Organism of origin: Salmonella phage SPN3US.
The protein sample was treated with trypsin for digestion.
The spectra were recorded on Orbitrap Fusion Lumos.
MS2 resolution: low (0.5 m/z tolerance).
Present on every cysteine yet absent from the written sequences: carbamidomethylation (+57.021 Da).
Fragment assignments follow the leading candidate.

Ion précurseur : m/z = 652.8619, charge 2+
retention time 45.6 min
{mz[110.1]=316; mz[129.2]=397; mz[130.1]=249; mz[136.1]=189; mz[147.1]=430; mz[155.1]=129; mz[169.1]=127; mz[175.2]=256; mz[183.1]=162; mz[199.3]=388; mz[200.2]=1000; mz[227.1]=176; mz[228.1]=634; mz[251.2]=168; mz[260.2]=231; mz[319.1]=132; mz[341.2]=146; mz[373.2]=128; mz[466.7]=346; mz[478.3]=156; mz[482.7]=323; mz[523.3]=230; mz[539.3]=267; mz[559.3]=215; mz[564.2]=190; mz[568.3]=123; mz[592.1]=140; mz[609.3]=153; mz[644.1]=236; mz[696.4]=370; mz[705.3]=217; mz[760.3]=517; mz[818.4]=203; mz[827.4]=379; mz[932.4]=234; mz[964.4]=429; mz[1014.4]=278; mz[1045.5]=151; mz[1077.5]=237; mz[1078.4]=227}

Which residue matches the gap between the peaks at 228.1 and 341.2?
The observed gap, 113.1, agrees with the residue mass of leucine or isoleucine (L/I), 113.1.

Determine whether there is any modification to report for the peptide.
Negative.

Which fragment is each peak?
y_1 = 147.1 | y_2 = 260.2 | y_3 = 373.2 | y_5 = 559.3 | y_6 = 696.4 | y_7 = 827.4 | y_8 = 964.4 | y_8^2 = 482.7 | y_9 = 1077.5 | y_9^2 = 539.3 | b_2 = 228.1 | b_3 = 341.2 | b_4 = 478.3 | b_5 = 609.3 | b_8 = 932.4 | b_8^2 = 466.7 | b_9 = 1045.5 | b_9^2 = 523.3 | y_1-H2O = 129.2 | a_2 = 200.2 | prec-H2O^2 = 644.1 | imm. H = 110.1

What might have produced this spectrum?
NIIHMHGELLK - very strong, 99%

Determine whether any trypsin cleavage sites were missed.
None present.

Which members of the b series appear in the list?
b2, b3, b4, b5, b8 and b9.

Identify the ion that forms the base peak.
You are looking at a_2 at m/z 200.2, which corresponds to the first 2 residues (NI), charge 1+, minus CO.